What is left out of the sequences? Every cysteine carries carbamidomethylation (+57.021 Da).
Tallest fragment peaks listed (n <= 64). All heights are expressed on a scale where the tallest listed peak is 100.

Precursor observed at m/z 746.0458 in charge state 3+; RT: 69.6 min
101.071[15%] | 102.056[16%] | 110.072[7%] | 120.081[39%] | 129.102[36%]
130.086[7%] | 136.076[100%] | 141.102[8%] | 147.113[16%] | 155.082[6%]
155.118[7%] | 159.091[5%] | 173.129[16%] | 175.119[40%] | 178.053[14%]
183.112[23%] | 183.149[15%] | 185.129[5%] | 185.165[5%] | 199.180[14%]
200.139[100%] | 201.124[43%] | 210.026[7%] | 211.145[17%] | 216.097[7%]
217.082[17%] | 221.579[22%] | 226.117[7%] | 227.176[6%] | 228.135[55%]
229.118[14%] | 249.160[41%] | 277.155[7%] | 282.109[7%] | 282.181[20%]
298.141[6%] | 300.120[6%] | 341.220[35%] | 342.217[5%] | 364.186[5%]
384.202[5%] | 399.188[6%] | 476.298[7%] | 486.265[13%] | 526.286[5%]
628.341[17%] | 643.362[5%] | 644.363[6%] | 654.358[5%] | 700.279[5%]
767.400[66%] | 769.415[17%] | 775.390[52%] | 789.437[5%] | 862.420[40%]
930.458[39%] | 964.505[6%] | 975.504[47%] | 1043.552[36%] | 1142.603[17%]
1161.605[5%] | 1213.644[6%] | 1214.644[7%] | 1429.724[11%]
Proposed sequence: NLLYSSQSEAVLYPVCHVR via the M+1 peak
Assignment confidence: very likely, 90%
Modified residues: only the fixed ones | Molecular formula: C99H155N27O30S | Calculated mass: 2234.1154 Da | Intensity explained: 53% | From protein: Phosphatidylinositol-3,5-bisphosphate 3-phosphatase MTMR3 (MTMR3, Q13615) | Measured neutral mass: 2235.116 Da (M+1 peak) | Order taken from the database: N1-L2, Y4-Q7, S8-E9, P14-V18
Fragment matches: 200.139 (a2), 136.076 (immonium Y), 767.400 (y6), 228.135 (b2), 249.160 (int LY-CO), 175.119 (y1), 930.458 (y7), 1043.552 (y8), 341.220 (b3), 217.082 (int SE), 1142.603 (y9), 102.056 (immonium E), 101.071 (immonium Q), 199.180 (int LL-CO), 486.265 (b4-H2O), 1429.724 (y12), 277.155 (int LY), 1214.644 (y10 iso1), 216.097 (int SQ), 110.072 (immonium H), 227.176 (int LL), 1213.644 (y10), 384.202 (y6++), 364.186 (int LYS)

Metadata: The sample analysed here came from Homo sapiens. The sample: material: colon tissue; method: LC-MS/MS, Q Exactive HF. Proteins were subjected to digestion with trypsin. Precursors were fragmented using HCD.